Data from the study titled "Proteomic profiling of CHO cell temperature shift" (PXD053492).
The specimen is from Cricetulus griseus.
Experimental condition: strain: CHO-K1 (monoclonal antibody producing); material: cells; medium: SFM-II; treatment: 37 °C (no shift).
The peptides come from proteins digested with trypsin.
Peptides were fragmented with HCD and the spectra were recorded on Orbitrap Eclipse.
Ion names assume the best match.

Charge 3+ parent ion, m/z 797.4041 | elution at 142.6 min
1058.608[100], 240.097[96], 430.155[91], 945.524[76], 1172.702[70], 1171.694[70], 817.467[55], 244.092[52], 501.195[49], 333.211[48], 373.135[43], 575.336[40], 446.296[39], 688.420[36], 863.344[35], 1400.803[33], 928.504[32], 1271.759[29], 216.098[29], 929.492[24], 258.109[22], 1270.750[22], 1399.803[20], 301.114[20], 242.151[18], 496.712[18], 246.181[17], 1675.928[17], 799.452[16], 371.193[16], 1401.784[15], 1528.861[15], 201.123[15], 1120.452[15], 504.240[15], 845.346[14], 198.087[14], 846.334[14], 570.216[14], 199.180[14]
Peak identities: y2 = 246.18, y3 = 333.21, y4 = 446.30, y5 = 575.34, y6 = 688.42, y7 = 817.47, y8 = 945.52, y9 = 1058.61, y10 = 1171.69, y11 = 1270.75, y12 = 1399.80, b2 = 258.11, b3 = 373.14, b4 = 430.16, b5 = 501.20, b8 = 863.34, b10 = 1120.45, y7-H2O = 799.45, y8-NH3 = 928.50, b2-H2O = 240.10, b6-H2O = 570.22, b8-H2O = 845.35, b8-NH3 = 846.33, int SQ-H2O = 198.09, int LS = 201.12, int SQ = 216.10, int LQ = 242.15, int QD = 244.09, int QDG = 301.11, int LQE = 371.19, y10 M+1 = 1172.70, y11 M+1 = 1271.76, y12 M+1 = 1400.80
Matches: {"[Acetyl]-SQDGASQFQEVILQELELSVK": "very strong"}
Mods: acetylation on the N-terminus | Precursor mass error: -4.5 ppm | Intensity explained: 92% | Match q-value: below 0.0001 | From protein: UTP--glucose-1-phosphate uridylyltransferase (UGP2, O35156) | Position in protein: 13-33 | Precursor neutral mass: 2389.190 Da